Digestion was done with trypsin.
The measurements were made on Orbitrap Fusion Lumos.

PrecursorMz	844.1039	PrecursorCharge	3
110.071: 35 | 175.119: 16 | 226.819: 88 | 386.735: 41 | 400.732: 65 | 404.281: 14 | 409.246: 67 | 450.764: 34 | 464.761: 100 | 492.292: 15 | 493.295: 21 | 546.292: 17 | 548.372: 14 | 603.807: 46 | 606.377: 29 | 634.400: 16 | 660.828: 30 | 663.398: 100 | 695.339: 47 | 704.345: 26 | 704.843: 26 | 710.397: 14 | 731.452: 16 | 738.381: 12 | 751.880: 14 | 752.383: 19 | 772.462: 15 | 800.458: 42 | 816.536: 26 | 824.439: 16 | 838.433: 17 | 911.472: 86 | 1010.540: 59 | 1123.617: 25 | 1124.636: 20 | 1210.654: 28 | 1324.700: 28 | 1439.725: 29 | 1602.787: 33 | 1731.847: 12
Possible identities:
- [TMTpro]-STLGHQYDNSLVSNAFGFLR	99%
Elemental formula: C107[13C]7H173N29[15N]2O34
Theoretical neutral mass: 2529.2937 Da
Precursor mass error: -1.5 ppm
Share of listed intensity explained: 73%
Bond coverage: 15 of 19
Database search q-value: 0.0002
Residues the ladder does not order: S1-T2, A15-F16, G17-L19
Ion assignments: [(175.119, "y1"), (492.292, "y4"), (710.397, "y6"), (824.439, "y7"), (911.472, "y8"), (1010.540, "y9"), (1123.617, "y10"), (1210.654, "y11"), (1324.700, "y12"), (1439.725, "y13"), (1602.787, "y14"), (493.295, "b2"), (606.377, "b3"), (663.398, "b4"), (800.458, "b5"), (400.732, "b5^2+"), (464.761, "b6^2+"), (546.292, "b7^2+"), (603.807, "b8^2+"), (660.828, "b9^2+"), (704.345, "b10^2+"), (695.339, "b10-18^2+"), (751.880, "b11-18^2+"), (772.462, "a5"), (838.433, "prec-17^3+"), (110.071, "H immonium"), (704.843, "b10^2+ isotope"), (752.383, "b11-18^2+ isotope")]